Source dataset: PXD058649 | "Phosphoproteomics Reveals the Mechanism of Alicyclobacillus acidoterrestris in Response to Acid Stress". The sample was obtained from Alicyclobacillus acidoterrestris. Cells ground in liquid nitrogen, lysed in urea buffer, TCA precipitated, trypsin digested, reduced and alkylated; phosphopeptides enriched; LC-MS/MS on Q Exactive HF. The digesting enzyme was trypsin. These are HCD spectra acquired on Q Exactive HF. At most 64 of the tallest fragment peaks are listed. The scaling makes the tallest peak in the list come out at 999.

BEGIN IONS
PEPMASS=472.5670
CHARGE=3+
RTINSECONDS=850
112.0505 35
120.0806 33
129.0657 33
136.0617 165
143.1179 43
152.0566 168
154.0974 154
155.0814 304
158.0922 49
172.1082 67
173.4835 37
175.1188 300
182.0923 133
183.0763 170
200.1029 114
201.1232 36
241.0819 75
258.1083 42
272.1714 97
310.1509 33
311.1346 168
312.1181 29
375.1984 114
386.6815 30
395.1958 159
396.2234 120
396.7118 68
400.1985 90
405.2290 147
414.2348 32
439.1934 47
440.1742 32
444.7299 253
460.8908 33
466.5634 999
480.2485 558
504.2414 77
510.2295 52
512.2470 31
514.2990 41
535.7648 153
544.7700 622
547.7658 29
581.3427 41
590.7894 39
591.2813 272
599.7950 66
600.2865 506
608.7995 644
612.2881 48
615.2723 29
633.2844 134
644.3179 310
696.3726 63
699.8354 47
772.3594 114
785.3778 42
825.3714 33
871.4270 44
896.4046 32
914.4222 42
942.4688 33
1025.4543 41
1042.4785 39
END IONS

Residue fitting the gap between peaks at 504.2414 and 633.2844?
The gap amounts to 129.0430; the matching residue is glutamate (E) at residue mass 129.0426.

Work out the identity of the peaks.
y1-NH3 (158.0922) | a2 (172.1082) | y1 (175.1188) | b2-H2O (182.0923) | b2-NH3 (183.0763) | b2 (200.1029) | int(QE) (258.1083) | b3-H2O (310.1509) | b3-NH3 (311.1346) | y3 (375.1984) | y6-NH3++ (386.6815) | y6++ (395.1958) | b4-H2O (439.1934) | b4-NH3 (440.1742) | y7++ (444.7299) | prec-H2O+++ (466.5634) | y8++ (480.2485) | y4 (504.2414) | b5-H2O (510.2295) | b9-H2O++ (512.2470) | y9-H2O++ (535.7648) | y9++ (544.7700) | b10-H2O++ (547.7658) | y10-H2O++ (599.7950) | y10-NH3++ (600.2865) | y10++ (608.7995) | b11-H2O++ (612.2881) | y5-H2O (615.2723) | y5 (633.2844) | y11++ (644.3179) | y6-NH3 (772.3594) | y7-NH3 (871.4270) | y8-NH3 (942.4688)

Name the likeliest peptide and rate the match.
{"QAQEAVREEAER": "99%"}

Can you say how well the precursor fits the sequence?
Compared with the calculated m/z (472.5673), the error amounts to -0.6 ppm.